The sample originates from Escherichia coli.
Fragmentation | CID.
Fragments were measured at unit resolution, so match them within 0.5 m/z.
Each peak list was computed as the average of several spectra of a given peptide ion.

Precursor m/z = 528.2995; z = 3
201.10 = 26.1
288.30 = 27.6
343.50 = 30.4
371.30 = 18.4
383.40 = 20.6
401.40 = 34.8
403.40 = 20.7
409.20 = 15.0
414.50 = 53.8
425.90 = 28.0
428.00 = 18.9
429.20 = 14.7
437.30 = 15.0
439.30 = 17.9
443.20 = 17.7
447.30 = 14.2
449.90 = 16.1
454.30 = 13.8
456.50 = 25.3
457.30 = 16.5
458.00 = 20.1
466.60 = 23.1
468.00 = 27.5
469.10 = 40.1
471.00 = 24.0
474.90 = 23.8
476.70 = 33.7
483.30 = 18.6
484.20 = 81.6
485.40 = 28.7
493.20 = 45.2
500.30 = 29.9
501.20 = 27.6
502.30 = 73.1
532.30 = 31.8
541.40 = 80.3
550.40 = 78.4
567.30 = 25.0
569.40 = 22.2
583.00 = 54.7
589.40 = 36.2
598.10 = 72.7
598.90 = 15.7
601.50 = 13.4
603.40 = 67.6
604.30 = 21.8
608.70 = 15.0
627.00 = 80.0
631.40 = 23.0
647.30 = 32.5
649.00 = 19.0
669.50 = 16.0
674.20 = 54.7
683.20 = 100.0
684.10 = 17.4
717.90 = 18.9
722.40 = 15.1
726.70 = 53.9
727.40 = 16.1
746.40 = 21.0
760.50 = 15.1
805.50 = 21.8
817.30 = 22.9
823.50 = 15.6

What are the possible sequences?
1) LSGLIFEGYTTLIR, probability 0.99

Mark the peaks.
201.10 b_2+
288.30 y_2+
371.30 b_4+
401.40 y_3+
409.20 b_8++
476.70 y_8++
484.20 b_5+
485.40 b_5+ iso1
502.30 y_4+
532.30 b_10-H2O++
541.40 b_10++
550.40 y_9++
583.00 b_11-H2O++
603.40 y_5+
604.30 y_5+ iso1
631.40 b_6+
760.50 b_7+
823.50 y_7+

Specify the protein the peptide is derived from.
Histidine/lysine/arginine/ornithine transport system permease protein HisQ (hisQ, P52094), residues 44 to 57.

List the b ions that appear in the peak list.
b2, b4, b5, b6, b7, b8 and b10.

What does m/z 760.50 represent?
The peak at m/z 760.50 is b_7+: the first 7 residues (LSGLIFE), charge 1+.